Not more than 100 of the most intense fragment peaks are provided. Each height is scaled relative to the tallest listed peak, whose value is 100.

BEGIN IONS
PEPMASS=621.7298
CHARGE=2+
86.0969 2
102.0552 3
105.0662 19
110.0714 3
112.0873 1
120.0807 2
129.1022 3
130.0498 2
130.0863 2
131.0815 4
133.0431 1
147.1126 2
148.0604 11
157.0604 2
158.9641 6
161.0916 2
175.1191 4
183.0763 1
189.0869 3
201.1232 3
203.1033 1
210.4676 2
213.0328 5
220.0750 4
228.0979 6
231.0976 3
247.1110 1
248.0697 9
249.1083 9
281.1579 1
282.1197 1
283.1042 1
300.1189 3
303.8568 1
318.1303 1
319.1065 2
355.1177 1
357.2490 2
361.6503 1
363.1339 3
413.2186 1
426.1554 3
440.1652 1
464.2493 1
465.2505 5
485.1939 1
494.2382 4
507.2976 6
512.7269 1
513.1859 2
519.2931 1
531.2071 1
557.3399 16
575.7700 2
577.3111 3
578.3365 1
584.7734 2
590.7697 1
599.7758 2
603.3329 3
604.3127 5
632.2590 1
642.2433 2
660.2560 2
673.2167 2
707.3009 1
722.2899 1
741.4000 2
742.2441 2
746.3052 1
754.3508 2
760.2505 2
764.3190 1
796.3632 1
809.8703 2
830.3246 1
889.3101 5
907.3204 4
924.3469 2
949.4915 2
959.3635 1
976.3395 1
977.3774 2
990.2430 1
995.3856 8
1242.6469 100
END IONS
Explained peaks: 102.06 immonium E | 110.07 immonium H | 120.08 immonium F | 130.05 y(1)-H2O | 133.04 immonium C(cam) | 148.06 y(1) | 220.08 a(2) | 231.10 y(2)-H2O | 248.07 b(2) | 249.11 y(2) | 282.12 internal GHS | 318.13 y(3)-H2O | 319.11 b(3) | 355.12 internal C[+57.0215]GH | 426.16 internal AC[+57.0215]GH | 673.22 b(6) | 707.30 y(6) | 742.24 b(7)-H2O | 746.31 y(7)-H2O | 760.25 b(7) | 764.32 y(7) | 889.31 b(8)-H2O | 907.32 b(8) | 924.35 y(8) | 976.34 b(9)-H2O | 977.38 y(9)-H2O | 995.39 y(9)
Candidates, best first:
1) SC[+57.0215]AC[+57.0215]GHSFSTE	firm
Elemental formula: C48H71N15O20S2
Monoisotopic mass: 1241.4441 Da
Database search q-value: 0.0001
Taxon: Candidatus Nitrosocaldus

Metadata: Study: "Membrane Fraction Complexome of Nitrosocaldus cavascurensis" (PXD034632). The biological source of the sample is Candidatus Nitrosocaldus cavascurensis. Conditions of this sample: material: cell membrane fraction; medium: freshwater medium with 1 mM ammonium chloride and 1 mM pyruvate; setting: bioreactor batch culture at 68 °C, pH 7.0; extract: n-dodecyl-beta-D-maltoside solubilized membrane proteins, blue-native PAGE gel bands. The enzyme used for digestion was trypsin. The data come from Q Exactive HF. The software merged each recognised isotope cluster into one peak at charge 1.